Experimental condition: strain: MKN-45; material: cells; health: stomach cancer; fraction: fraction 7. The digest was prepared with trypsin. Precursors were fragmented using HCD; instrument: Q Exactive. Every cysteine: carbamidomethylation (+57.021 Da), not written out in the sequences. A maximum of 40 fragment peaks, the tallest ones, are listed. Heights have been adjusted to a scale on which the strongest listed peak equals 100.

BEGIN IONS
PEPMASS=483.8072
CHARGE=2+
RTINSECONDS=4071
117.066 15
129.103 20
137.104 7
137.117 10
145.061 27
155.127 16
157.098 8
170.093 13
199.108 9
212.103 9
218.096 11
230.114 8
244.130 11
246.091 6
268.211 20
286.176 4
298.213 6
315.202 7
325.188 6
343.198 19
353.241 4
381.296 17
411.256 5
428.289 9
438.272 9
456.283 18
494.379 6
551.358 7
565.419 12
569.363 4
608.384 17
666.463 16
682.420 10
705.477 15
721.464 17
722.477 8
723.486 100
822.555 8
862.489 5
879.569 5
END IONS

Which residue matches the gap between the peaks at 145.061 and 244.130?
Gap: 99.069 | Match: valine (V) | Residue mass: 99.068

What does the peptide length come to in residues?
The peptide has 10 residues.

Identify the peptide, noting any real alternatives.
SGVGTALLLK[+8.0142]
Estimated confidence: 99%
Runners-up: none found

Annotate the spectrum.
| m/z | ion |
|---|---|
| 117.066 | a2 |
| 129.103 | internal GV-CO |
| 137.117 | y1-H2O |
| 145.061 | b2 |
| 155.127 | y1 |
| 157.098 | internal GV |
| 212.103 | internal GTA-H2O |
| 230.114 | internal GTA |
| 244.130 | b3 |
| 268.211 | y2 |
| 286.176 | internal TAL |
| 298.213 | internal ALL |
| 343.198 | internal GTAL |
| 353.241 | y7-H2O²⁺ |
| 381.296 | y3 |
| 494.379 | y4 |
| 565.419 | y5 |
| 666.463 | y6 |
| 705.477 | y7-H2O |
| 723.486 | y7 |
| 822.555 | y8 |
| 879.569 | y9 |